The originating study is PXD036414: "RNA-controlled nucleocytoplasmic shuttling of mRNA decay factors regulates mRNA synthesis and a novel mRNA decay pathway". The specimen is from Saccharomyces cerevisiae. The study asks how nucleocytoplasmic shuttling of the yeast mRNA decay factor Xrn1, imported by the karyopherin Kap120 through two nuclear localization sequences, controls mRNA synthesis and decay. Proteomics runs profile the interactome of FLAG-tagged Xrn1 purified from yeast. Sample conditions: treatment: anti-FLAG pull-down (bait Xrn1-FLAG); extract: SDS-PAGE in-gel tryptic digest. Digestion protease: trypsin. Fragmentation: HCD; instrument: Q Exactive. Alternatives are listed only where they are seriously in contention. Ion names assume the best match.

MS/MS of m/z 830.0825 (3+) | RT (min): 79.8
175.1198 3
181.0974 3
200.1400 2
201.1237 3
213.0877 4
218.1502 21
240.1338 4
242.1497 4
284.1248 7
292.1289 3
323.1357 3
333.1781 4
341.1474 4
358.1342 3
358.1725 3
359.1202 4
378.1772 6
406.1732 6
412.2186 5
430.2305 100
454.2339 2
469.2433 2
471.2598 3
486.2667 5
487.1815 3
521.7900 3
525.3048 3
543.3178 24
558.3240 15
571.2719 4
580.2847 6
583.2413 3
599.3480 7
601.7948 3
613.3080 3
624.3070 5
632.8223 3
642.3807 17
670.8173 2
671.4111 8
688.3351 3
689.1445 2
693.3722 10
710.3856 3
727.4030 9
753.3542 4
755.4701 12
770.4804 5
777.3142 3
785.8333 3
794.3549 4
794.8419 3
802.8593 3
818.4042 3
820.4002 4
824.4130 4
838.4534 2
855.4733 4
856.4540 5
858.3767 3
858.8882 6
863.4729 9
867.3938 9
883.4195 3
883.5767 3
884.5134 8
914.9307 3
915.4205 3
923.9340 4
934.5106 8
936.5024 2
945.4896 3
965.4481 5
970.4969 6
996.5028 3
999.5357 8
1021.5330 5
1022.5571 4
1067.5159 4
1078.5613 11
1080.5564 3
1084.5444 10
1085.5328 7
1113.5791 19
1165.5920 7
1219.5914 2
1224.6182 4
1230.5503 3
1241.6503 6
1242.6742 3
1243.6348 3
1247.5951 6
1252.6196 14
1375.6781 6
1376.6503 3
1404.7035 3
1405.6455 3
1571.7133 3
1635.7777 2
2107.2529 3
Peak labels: {"200.1400": "y2-18", "201.1237": "y2-17", "213.0877": "internal PD", "218.1502": "y2", "240.1338": "b2-17", "242.1497": "internal QL", "284.1248": "internal PDA", "292.1289": "internal YQ", "333.1781": "y3", "358.1342": "internal QN[+0.9840]N", "358.1725": "internal QTQ", "359.1202": "internal NDE", "406.1732": "internal NYQ", "412.2186": "y4-18", "430.2305": "y4", "469.2433": "b4-17", "471.2598": "internal QTQL", "486.2667": "b4", "487.1815": "internal QNDE", "525.3048": "y5-18", "543.3178": "y5", "599.3480": "b5", "624.3070": "b10^2+", "642.3807": "y6", "688.3351": "b11^2+", "710.3856": "b6-17", "727.4030": "b6", "755.4701": "y7", "794.3549": "b13-17^2+", "802.8593": "b13^2+", "824.4130": "parent-17^3+", "838.4534": "b7-17", "855.4733": "b7", "858.3767": "b14-18^2+", "858.8882": "b14-17^2+", "867.3938": "b14^2+", "884.5134": "y8", "914.9307": "b15-18^2+", "915.4205": "b15-17^2+", "923.9340": "b15^2+", "970.4969": "b8", "999.5357": "y9", "1067.5159": "b9-17", "1084.5444": "b9", "1113.5791": "y10", "1224.6182": "y11-17", "1241.6503": "y11", "1247.5951": "b10", "1375.6781": "b11", "1404.7035": "y12"}
Suggested sequence: KQTQLQQN[+0.9840]NYQNDELVIPDAK
Conf.: possible
Other contenders: KQTQLQQ[+0.9840]NNYQNDELVIPDAK (unlikely)
Too few site-determining ions to place the modification firmly.
Protein match: Enhancer of mRNA-decapping protein 3 (EDC3, P39998)
Protein positions: 141-161